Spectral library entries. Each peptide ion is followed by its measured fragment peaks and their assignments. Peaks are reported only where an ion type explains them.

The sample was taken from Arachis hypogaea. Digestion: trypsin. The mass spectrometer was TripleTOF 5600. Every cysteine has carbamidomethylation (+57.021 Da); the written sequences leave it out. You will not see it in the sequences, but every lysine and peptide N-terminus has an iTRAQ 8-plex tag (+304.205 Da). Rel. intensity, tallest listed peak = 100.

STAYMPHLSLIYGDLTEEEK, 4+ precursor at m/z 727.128
110.071 17 imm H
136.075 57 imm Y
201.124 14 internal-LS
231.094 22 internal-TE
392.241 15 b1
451.324 91 y1
546.768 45 b7^2
562.342 22 y2-18
564.328 37 b3
580.351 56 y2
603.304 19 b8^2
637.838 30 b9-18^2
646.836 42 b9^2
694.374 48 b10-18^2
703.371 35 b10^2
709.396 42 y3
838.436 31 y4
858.438 100 b5
927.465 38 b14^2
939.471 14 y5
1092.529 16 b7
1274.629 55 b9-18
1292.630 39 b9
1387.690 27 y9
1490.819 16 a11
1518.819 51 b11
1681.912 22 b12
Confidence in the match: secure, 99%

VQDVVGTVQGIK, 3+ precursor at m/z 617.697
404.281 62 b1
451.324 89 y1
532.350 24 b2
564.407 27 y2
621.413 26 y3
647.366 100 b3
718.440 20 a4
746.437 66 b4
985.552 35 b7-18
Confidence in the match: secure, 99%